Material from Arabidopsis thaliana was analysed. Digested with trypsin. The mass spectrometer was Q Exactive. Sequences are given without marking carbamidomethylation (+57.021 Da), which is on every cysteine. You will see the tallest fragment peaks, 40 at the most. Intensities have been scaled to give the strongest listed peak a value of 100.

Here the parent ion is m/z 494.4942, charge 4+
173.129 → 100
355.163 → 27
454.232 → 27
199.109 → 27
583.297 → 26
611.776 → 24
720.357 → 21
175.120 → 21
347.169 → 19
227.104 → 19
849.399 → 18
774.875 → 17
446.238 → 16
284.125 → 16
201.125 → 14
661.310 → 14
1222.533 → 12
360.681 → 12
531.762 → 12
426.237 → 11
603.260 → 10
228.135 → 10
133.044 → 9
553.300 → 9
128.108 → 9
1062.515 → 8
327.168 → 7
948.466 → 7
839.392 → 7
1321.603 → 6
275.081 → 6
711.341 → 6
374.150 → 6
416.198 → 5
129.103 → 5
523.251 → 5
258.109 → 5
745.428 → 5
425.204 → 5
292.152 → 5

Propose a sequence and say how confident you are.
SIPEGAVVCNVEHHVGDR
Match confidence: 0.99

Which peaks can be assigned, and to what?
133.044 imm C(cam); 173.129 a2; 175.120 y1; 199.109 int(PE-28); 201.125 b2; 227.104 int(PE); 228.135 int(GAV); 258.109 int(EGA); 275.081 int(CN); 284.125 int(PEG); 292.152 y5^2+; 347.169 y3; 355.163 int(PEGA); 360.681 y6^2+; 374.150 int(VCN); 416.198 y7-18^2+; 425.204 y7^2+; 446.238 y4; 454.232 int(PEGAV); 523.251 y9-17^2+; 531.762 y9^2+; 553.300 int(PEGAVV); 583.297 y5; 603.260 y10-17^2+; 611.776 y10^2+; 661.310 y11^2+; 720.357 y6; 774.875 y14^2+; 839.392 y15^2+; 849.399 y7; 948.466 y8; 1062.515 y9; 1222.533 y10; 1321.603 y11

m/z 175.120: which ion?
m/z 175.120 is identified as y1, representing the last residue (R), charge 1+.

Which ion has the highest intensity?
mz=173.129; ion=a2; description=the first 2 residues (SI), charge 1+, minus CO

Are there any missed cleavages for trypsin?
Zero.

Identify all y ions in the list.
y1, y3, y4, y5, y6, y7, y8, y9, y10, y11, y14 and y15.